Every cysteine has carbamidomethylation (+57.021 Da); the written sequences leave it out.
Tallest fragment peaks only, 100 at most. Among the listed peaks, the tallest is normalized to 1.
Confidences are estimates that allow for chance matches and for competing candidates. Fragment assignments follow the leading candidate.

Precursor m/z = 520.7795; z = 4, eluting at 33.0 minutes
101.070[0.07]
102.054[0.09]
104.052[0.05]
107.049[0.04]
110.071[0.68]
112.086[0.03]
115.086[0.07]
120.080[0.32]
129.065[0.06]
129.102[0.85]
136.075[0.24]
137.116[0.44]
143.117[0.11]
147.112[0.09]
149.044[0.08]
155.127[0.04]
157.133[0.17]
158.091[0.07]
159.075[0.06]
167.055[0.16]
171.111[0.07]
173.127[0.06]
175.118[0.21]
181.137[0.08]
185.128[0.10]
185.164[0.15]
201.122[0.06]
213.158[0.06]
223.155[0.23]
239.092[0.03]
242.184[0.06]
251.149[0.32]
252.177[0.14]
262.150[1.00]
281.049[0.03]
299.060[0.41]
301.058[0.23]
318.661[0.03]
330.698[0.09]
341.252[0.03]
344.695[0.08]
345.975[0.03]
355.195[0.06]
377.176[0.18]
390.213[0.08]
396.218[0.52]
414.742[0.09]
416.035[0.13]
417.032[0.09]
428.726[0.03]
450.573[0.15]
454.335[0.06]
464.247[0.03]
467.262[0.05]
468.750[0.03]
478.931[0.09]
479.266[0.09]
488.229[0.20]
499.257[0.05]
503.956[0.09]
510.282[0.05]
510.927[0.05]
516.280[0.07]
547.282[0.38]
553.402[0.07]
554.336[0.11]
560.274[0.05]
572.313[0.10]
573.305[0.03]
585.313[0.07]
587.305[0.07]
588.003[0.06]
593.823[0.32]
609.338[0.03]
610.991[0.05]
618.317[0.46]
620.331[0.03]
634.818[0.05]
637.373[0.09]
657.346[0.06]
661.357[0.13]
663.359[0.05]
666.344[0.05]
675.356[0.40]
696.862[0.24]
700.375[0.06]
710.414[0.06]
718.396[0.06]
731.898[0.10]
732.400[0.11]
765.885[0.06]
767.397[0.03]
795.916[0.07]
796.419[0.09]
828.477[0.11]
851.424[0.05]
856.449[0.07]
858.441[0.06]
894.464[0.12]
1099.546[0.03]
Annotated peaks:
AG-CO internal 101.07
imm H 110.07
imm R-NH3 112.09
AG internal 129.07
imm Y 136.08
GL-CO internal 143.12
IA-CO internal 157.13
y(1)-NH3 158.09
GL internal 171.11
y(1) 175.12
IA internal 185.13
a(2) 223.16
LK internal 242.18
b(2) 251.15
y(2) 262.15
b(6)^2 344.70
y(3) 377.18
b(11)^3 396.22
b(12)^3 450.57
prec-H2O^4 516.28
y(5) 547.28
b(11)-NH3^2 585.31
b(11)^2 593.82
y(6) 618.32
b(12)-H2O^2 666.34
b(12)^2 675.36
y(13)^2 696.86
b(13)^2 731.90
b(13)^2+i 732.40
y(8) 894.46
Ranked matches:
#1 HLKATHGGRIDYIAGLDSR (confidence 99%)
Modifications: none | Formula: C90H146N30O27 | Monoisotopic mass: 2079.0974 Da | Precursor error: -4.1 ppm | Matched intensity: 50% | Backbone bonds with an ion: 9 of 18 | From protein: Adenine phosphoribosyltransferase (APRT, P07741) | Position in protein: 49-67 | Precursor neutral mass: 2079.089 Da | Order not fixed by the main ion series: H1-L2, K3-H6, G7-D11, G15-L16

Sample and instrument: The sample originates from Homo sapiens. Sample details: material: cell lysate; method: SILAC, Q Exactive; silac pair: MCF-10A vs MCF-7. enzyme=trypsin. Fragmentation technique: HCD.